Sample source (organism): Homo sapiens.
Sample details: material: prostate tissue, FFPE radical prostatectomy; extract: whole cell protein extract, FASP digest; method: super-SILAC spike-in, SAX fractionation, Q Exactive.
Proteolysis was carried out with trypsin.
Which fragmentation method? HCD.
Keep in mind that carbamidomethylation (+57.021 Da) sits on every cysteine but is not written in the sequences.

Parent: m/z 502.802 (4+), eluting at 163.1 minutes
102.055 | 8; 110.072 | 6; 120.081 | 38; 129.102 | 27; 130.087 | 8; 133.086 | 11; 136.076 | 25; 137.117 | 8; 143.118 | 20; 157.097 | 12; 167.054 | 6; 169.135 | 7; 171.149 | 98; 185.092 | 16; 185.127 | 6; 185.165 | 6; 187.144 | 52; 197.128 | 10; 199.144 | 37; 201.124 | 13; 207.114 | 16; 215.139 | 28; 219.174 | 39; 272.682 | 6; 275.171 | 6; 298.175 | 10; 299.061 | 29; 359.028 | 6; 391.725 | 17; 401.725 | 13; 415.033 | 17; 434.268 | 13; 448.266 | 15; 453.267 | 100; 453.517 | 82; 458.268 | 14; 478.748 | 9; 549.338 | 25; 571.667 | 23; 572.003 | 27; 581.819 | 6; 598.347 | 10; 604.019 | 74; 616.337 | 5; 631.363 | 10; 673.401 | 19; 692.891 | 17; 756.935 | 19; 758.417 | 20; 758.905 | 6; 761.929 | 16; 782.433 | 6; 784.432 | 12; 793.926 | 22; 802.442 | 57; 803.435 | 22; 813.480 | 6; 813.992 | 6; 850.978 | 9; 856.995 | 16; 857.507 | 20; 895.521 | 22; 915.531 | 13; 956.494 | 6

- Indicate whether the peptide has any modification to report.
  No.

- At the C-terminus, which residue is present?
  Lysine [K].

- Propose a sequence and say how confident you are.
  VVPSLKLQDLIEEIRGAK [near certain]

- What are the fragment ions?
  275.17: y3
272.68: y5²⁺
673.40: y6
802.44: y7
401.73: y7²⁺
915.53: y8
458.27: y8²⁺
692.89: y12²⁺
756.94: y13²⁺
813.48: y14²⁺
857.00: y15²⁺
571.67: y15³⁺
604.02: y16³⁺
453.27: y16⁴⁺
199.14: b2
129.10: y1-H2O
130.09: y1-NH3
201.12: y2-NH3
784.43: y7-H2O
171.15: a2
298.18: int. PSL
102.06: Imm-E
453.52: y16⁴⁺ M+1
572.00: y15³⁺ M+1